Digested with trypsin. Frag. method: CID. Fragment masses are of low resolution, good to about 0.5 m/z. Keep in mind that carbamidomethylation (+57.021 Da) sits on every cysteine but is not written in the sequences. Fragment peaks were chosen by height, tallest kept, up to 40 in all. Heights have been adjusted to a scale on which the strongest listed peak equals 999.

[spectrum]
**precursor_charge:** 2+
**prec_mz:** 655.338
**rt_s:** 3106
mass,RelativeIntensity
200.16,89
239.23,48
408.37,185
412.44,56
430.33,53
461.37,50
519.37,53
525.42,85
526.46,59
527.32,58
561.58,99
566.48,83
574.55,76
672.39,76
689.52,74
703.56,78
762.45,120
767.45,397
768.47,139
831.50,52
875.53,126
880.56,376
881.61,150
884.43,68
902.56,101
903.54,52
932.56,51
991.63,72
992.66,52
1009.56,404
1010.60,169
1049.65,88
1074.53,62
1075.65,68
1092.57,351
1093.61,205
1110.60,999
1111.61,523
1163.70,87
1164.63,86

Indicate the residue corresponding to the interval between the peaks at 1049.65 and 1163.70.
The difference is 114.05, which corresponds to asparagine (N), residue mass 114.04.

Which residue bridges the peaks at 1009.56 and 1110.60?
The gap comes to 101.04. The residue that fits is threonine (T), residue mass 101.05.

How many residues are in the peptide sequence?
Its length is 11 residues.

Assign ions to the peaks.
y3 +FNK = 408.37, y6 +ETE = 767.45, y7 +L = 880.56, y8 +E = 1009.56, y9 +T = 1110.60, b2 +AK = 200.16, b4 +TE = 430.33, b6 +LE = 672.39, b8 +TE = 902.56, b9 +F = 1049.65, b10 +N = 1163.70, y4-H2O = 519.37, y8-H2O = 991.63, y9-H2O = 1092.57, b4-H2O = 412.44, b5-H2O = 525.42, b8-H2O = 884.43, y6 isotope = 768.47, y7 isotope = 881.61, b8 isotope = 903.54, y8-H2O isotope = 992.66, y8 isotope = 1010.60, y9 isotope = 1111.61

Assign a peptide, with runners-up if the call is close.
AKTELETEFNK [confident]

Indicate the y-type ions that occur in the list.
y3, y6, y7, y8 and y9.

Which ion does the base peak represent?
m/z 1110.60 is identified as y9, representing the last 9 residues (TELETEFNK), charge 1+.

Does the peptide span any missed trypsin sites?
n = 1; after K2.